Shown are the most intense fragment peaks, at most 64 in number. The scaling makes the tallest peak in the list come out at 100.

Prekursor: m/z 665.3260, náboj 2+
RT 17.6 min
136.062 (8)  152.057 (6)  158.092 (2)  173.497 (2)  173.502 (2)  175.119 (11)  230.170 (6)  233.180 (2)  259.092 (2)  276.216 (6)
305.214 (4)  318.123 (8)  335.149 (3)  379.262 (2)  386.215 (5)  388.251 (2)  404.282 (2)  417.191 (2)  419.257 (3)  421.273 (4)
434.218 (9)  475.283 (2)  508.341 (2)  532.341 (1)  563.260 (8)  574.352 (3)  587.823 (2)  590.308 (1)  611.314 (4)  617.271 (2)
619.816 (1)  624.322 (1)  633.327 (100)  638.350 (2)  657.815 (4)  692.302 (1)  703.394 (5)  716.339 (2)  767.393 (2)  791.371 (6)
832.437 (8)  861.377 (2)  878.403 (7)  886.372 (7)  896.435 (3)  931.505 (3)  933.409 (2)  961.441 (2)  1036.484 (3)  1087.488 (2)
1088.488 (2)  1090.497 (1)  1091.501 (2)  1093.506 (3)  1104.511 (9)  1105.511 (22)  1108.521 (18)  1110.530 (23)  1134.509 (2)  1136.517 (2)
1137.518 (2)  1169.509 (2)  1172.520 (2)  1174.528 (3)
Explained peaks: 175.12 is y1 +R; 335.15 is y2 +C[+57.0215]; 434.22 is y3 +V; 563.26 is y4 +E; 692.30 is y5 +E; 791.37 is y6 +V; 878.40 is y7 +S; 638.35 is b3 +[+304.2071]-M[+15.9949]SV; 767.39 is b4 +E; 896.44 is b5 +E; 158.09 is y1-17; 318.12 is y2-17; 417.19 is y3-17; 861.38 is y7-17; 475.28 is b2-64; 574.35 is b3-64; 703.39 is b4-64; 832.44 is b5-64; 931.51 is b6-64; 1137.52 is b7-18; 633.33 is precursor-64(2+); 305.21 is intact tag
Candidates:
1. [+304.2071]-M[+15.9949]SVEEVC[+57.0215]R | near certain, 99%
Error: -1.1 ppm
Backbone bonds with an ion: 7 of 7
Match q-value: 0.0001
From protein: Sodium/potassium-transporting ATPase subunit alpha-3 (Atp1a3, P06687)
Taxon: Rattus norvegicus

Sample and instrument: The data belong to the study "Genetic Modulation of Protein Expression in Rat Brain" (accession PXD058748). The sample is from Rattus norvegicus. Experimental condition: material: whole brain. Protein cleavage by trypsin. These are HCD spectra acquired on Orbitrap Fusion.